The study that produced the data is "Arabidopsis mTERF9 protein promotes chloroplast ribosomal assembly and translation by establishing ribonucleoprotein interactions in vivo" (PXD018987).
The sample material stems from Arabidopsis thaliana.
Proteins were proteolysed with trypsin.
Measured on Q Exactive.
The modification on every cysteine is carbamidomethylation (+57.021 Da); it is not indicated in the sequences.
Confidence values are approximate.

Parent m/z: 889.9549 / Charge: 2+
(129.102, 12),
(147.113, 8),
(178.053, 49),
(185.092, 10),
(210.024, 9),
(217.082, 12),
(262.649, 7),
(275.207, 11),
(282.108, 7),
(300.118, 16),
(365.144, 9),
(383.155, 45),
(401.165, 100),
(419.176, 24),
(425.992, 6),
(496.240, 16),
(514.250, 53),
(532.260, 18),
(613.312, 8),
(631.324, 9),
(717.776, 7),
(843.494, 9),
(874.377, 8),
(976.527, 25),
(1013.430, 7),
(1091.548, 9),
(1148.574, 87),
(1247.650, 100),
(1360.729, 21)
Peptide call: DTTTIVGDGSTEEVVKK, 99%
PTMs: none; Calculated monoisotopic mass: 1777.8945 Da; Mass error: +0.4 ppm; Share of listed intensity explained: 73%; Bonds covered: 8 of 16; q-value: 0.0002; Neutral mass: 1777.895 Da
Peaks accounted for: y1-H2O 129.102 | y1 147.113 | b2 217.082 | y2 275.207 | b3-H2O 300.118 | b4-H2O 401.165 | b4 419.176 | b5-H2O 514.250 | b5 532.260 | b6-H2O 613.312 | b6 631.324 | y9 976.527 | y10 1091.548 | y11 1148.574 | y12 1247.650 | y13 1360.729